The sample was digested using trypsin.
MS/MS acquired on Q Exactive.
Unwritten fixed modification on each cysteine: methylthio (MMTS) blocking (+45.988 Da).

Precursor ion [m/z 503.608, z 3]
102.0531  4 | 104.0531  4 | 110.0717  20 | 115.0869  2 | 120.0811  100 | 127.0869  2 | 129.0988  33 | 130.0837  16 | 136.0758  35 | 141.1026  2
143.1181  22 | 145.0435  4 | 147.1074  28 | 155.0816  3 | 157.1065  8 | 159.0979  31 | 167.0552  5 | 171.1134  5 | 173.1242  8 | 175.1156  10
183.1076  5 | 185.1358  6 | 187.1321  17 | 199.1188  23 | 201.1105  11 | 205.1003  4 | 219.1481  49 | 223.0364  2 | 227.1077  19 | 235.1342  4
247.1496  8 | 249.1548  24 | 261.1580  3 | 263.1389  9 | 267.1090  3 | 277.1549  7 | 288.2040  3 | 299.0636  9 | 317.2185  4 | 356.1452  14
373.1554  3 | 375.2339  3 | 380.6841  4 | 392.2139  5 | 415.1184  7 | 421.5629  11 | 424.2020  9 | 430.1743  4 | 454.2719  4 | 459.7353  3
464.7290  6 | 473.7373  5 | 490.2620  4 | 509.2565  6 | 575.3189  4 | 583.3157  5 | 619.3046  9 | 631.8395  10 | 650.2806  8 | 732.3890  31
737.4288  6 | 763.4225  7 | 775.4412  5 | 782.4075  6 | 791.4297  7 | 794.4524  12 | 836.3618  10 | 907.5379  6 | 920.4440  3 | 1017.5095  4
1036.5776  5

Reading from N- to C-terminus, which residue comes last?
Lysine [K].

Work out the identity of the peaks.
317.2185  y3 +AVK
737.4288  y7
794.4524  y8 +G
907.5379  y9 +L
454.2719  y9²⁺
1036.5776  y10 +E
583.3157  y11²⁺ +E
631.8395  y12²⁺ +P
421.5629  y12³⁺
130.0837  y1-NH3
219.1481  a2
356.1452  int. PEE
110.0717  Imm-H
120.0811  Imm-F

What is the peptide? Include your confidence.
FVPEELGPHSVAVK, near certain, 99%